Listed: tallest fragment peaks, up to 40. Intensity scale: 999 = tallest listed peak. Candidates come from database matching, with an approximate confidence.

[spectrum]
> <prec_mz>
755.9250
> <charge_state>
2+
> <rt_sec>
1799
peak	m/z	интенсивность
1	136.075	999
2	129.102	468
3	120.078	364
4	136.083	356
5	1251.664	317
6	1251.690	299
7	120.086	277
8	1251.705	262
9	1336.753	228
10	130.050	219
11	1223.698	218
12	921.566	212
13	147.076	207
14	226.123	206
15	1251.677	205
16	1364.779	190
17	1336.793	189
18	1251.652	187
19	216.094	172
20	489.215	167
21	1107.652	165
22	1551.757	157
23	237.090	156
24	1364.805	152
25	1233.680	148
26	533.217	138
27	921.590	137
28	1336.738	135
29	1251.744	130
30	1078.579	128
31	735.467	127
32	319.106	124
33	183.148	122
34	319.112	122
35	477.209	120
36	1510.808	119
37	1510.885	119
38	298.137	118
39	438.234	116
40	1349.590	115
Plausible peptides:
  LPAIRALWADSGIQ	90%
Modifications: none | Calculated monoisotopic mass: 1509.8304 Da | Mass error: +3.4 ppm | Cleavages seen: 5 of 13 | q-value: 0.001 | Protein match: Guanine nucleotide-binding protein subunit alpha-13 (GNA13, Q14344) | Position in protein: 146-159 | Protein's organism: Homo sapiens | Neutral mass: 1509.835 Da | Stretches of unproven order: L1-L7, A9-D10, S11-G12
Assignments: {"130.050": "y1-NH3", "147.076": "y1", "183.148": "a2", "735.467": "b7", "921.566": "b8", "1107.652": "b10", "1223.698": "a12", "1233.680": "b12-H2O", "1251.690": "b12", "1336.793": "a13", "1364.779": "b13"}

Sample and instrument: Organism(s): Homo sapiens. Conditions of this sample: run type: fraction series; strain: IHW09004; material: HLA-homozygous B lymphoblastoid cells; medium: RPMI with 15% fetal bovine serum and sodium pyruvate; extract: HLA-DQ-bound peptides (SPVL3 antibody affinity eluate); fraction: RP-HPLC fraction 25. Proteolytic digestion was not part of the sample preparation. Spectra were acquired on TripleTOF 5600.